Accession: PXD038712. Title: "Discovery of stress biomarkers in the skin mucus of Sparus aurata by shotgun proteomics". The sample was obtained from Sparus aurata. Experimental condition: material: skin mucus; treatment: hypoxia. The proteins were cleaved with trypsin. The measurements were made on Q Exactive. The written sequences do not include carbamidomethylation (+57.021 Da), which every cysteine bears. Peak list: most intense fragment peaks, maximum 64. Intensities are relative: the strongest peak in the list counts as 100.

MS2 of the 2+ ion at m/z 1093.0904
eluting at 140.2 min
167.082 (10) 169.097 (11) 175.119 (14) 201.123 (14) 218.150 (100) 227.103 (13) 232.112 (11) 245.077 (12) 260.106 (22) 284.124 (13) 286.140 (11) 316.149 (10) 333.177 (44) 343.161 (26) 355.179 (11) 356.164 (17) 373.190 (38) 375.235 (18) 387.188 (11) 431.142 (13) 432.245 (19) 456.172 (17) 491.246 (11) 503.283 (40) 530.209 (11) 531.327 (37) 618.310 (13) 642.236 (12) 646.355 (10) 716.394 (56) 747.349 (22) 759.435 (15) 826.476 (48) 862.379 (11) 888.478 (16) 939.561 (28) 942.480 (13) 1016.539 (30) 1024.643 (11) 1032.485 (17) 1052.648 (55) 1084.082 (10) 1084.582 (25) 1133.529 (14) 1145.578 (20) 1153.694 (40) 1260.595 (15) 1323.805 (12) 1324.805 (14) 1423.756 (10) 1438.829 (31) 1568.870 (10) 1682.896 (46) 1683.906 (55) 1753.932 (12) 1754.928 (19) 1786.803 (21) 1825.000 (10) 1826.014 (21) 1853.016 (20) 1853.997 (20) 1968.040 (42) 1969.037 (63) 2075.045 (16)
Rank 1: RILNSLELLTGLDEDAVDAK [0.99]
Elemental formula: C94H161N25O34
Bonds covered: 11 of 19
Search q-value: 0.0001
From protein: Periplakin (PPL, A0A671V0I1)
Organism: Sparus aurata
Observed mass: 2184.166 Da
Order not fixed by the main ion series: R1-E7, G11-L12, A19-K20
Labelled peaks: 218.150 [y2+]; 333.177 [y3+]; 432.245 [y4+]; 503.283 [y5+]; 618.310 [y6+]; 747.349 [y7+]; 862.379 [y8+]; 1032.485 [y10+]; 1133.529 [y11+]; 826.476 [b7+]; 939.561 [b8+]; 1052.648 [b9+]; 1153.694 [b10+]; 1323.805 [b12+]; 1438.829 [b13+]; 1682.896 [b15+]; 1753.932 [b16+]; 1853.016 [b17+]; 1968.040 [b18+]; 201.123 [y2-NH3+]; 316.149 [y3-NH3+]; 1825.000 [a17+]; 1084.082 [precursor-H2O++]; 1084.582 [precursor-NH3++]; 245.077 [int(DE)]; 286.140 [int(GLD)]; 387.188 [int(TGLD)]; 431.142 [int(DEDA)]; 1324.805 [b12+ M+1]; 1683.906 [b15+ M+1]; 1754.928 [b16+ M+1]; 1826.014 [a17+ M+1]; 1969.037 [b18+ M+1]